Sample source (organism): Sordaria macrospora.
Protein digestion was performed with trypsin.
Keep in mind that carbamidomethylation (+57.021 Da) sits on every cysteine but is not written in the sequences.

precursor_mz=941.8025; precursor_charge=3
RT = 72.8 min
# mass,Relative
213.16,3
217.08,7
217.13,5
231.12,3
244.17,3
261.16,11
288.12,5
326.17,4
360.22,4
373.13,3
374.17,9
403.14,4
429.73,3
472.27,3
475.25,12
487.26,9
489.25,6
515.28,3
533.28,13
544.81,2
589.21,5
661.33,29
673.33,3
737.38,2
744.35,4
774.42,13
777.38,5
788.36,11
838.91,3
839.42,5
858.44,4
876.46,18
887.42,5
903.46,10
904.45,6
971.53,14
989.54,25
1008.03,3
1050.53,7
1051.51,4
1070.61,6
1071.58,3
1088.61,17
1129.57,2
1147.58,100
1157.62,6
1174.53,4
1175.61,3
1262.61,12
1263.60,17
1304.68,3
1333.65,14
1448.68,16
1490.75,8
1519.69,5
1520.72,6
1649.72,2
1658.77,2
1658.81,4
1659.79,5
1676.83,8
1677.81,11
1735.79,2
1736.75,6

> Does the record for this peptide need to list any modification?
None.

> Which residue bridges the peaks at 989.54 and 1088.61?
Here the gap is 99.07, a match for valine (V) with its residue mass of 99.07.

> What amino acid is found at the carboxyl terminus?
Lysine, K.

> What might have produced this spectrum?
* EGVKHPEVLVSEADADPFEIWDVNK - 0.99

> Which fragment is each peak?
213.16: internal VL, 217.08: internal SE, 261.16: y2, 288.12: internal SEA, 326.17: internal PEV, 360.22: y3, 373.13: internal ADAD, 374.17: internal PFE, 403.14: internal SEAD, 429.73: b8-H2O^2, 475.25: y4, 487.26: internal PFEI, 533.28: b5-H2O, 544.81: b10^2, 661.33: y5, 737.38: b14-NH3^2, 774.42: y6, 777.38: b7, 788.36: internal PFEIWD, 838.91: b16^2, 858.44: b8-H2O, 876.46: b8, 887.42: b17^2, 903.46: y7, 971.53: b9-H2O, 989.54: b9, 1050.53: y8, 1070.61: b10-H2O, 1071.58: b10-NH3, 1088.61: b10, 1129.57: y9-H2O, 1147.58: y9, 1157.62: b11-H2O, 1262.61: y10, 1304.68: b12, 1333.65: y11, 1448.68: y12, 1490.75: b14, 1519.69: y13, 1658.81: b16-H2O, 1659.79: b16-NH3, 1676.83: b16, 1735.79: y15

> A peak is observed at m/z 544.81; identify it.
The peak at m/z 544.81 is b10^2: the first 10 residues (EGVKHPEVLV), charge 2+.

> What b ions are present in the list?
b7, b8, b9, b10, b12, b14, b16 and b17.

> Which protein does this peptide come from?
Uncharacterized protein (SMACR_06411, A0A8S8ZEP7), residues 323 to 347.